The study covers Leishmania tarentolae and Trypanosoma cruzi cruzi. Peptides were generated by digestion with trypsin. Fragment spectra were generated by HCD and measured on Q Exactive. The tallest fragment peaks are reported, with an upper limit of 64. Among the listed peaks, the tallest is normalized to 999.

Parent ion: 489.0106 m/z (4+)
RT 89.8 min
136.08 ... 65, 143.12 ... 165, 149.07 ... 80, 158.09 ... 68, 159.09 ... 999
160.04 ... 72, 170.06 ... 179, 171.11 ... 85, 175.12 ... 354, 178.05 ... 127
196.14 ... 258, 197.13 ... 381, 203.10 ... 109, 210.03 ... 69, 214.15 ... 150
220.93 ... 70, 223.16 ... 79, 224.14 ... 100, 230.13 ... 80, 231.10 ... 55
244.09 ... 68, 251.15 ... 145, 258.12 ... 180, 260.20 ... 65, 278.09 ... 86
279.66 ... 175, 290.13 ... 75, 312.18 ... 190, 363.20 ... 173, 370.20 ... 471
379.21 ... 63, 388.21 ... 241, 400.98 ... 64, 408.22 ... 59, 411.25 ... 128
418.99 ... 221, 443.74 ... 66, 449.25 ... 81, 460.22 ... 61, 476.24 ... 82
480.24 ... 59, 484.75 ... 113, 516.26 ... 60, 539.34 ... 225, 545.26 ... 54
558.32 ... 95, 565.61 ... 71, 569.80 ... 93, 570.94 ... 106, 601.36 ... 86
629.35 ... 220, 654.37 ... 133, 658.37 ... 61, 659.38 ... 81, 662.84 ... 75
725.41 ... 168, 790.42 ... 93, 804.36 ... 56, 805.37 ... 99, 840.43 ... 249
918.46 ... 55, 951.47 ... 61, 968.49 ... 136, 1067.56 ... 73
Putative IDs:
  HIHLGAWAVQDADKVHR - confident
Mods: none
Formula: C87H133N29O23
Precursor mass error: +0.2 ppm
Intensity explained: 63%
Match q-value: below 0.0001
Protein match: Uncharacterized protein (LtaPh_3021500, A0A640KTF1)
Protein positions: 259-275
Species: Leishmania tarentolae
Stretches of unproven order: H1-I2, L4-G5
Fragment ions:
175.12: y1
312.18: y2
411.25: y3
539.34: y4
654.37: y5
725.41: y6
363.20: y6++
840.43: y7
968.49: y8
484.75: y8++
1067.56: y9
569.80: y10++
662.84: y11++
251.15: b2
388.21: b3
558.32: b5
279.66: b5++
629.35: b6
408.22: b7++
443.74: b8++
158.09: y1-NH3
951.47: y8-NH3
476.24: y8-NH3++
370.20: b3-H2O
223.16: a2
601.36: a6
143.12: internal-LG-CO
171.11: internal-LG
230.13: internal-AW-CO
244.09: internal-QD
258.12: internal-AW
159.09: imm W